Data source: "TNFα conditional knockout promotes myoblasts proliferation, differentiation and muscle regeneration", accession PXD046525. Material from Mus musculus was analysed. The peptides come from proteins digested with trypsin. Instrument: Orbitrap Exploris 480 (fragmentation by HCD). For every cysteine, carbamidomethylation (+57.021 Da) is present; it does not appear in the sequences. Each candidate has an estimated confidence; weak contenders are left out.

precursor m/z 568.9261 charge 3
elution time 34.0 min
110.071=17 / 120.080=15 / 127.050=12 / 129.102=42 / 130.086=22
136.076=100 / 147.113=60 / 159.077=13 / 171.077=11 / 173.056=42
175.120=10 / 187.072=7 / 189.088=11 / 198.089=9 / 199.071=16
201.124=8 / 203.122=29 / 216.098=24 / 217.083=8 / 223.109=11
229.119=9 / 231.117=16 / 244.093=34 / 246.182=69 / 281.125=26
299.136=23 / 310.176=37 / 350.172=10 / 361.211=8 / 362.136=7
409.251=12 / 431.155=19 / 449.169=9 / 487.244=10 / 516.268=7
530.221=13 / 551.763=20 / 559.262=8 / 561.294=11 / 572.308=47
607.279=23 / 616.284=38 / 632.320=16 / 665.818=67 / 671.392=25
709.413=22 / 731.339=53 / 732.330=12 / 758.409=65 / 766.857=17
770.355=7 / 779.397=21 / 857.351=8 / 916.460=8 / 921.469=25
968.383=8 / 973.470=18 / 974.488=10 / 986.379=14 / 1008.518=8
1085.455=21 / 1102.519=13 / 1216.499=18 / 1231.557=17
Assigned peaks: y1 = 147.113 | y2 = 246.182 | y3 = 361.211 | y5 = 561.294 | y6 = 632.320 | y7 = 779.397 | y8 = 916.460 | y9 = 973.470 | y9^2 = 487.244 | y10 = 1102.519 | y10^2 = 551.763 | y11 = 1231.557 | y11^2 = 616.284 | y12^2 = 665.818 | y13^2 = 731.339 | y14^2 = 766.857 | b2 = 173.056 | b3 = 244.093 | y1-H2O = 129.102 | y1-NH3 = 130.086 | y11-H2O^2 = 607.279 | a3 = 216.098 | internal N(deam)A-CO = 159.077 | internal N(deam)A = 187.072 | internal VE-CO = 201.124 | internal MV-CO = 203.122 | internal VE = 229.119 | internal MV = 231.117 | imm(H) = 110.071 | imm(F) = 120.080
Peptide call: GN(deam)AMVEEGHFAAEDVK (very high, 98%)
Modifications: deamidation on N2 | Theoretical neutral mass: 1703.7461 Da | Precursor error: +6.1 ppm | Share of listed intensity explained: 53% | Cleavages seen: 13 of 15 | Protein's organism: Mus musculus | Observed mass: 1703.756 Da | Order not fixed by the main ion series: G1-N2, A12-E13